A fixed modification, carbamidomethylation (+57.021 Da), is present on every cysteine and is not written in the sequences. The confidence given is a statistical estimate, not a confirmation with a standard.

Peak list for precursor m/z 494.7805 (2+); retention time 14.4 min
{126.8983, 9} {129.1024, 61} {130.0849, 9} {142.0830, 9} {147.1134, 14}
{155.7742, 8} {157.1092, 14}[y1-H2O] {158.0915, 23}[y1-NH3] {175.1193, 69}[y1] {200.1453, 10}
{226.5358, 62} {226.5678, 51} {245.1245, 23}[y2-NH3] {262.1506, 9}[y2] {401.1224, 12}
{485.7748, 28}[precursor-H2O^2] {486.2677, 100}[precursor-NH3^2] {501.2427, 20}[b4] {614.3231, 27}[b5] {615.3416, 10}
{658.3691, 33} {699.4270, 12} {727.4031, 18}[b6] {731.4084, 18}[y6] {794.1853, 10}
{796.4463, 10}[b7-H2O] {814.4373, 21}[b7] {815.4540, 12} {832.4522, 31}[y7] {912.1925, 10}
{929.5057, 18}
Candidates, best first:
- RTNELISR	0.99
Elemental formula: C40H73N15O14
Calculated monoisotopic mass: 987.5461 Da
Bond coverage: 6 of 7
Source protein: beta-glucosidase (FOMPIDRAFT_100966, S8DXL7)
Protein positions: 607-614
Observed mass: 987.546 Da
Order not fixed by the main ion series: N3-E4

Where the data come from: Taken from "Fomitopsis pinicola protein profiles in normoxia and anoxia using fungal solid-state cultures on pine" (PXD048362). The sample was taken from Fomitopsis pinicola. Digested with trypsin. The experiment used Orbitrap Exploris 480 as its mass spectrometer.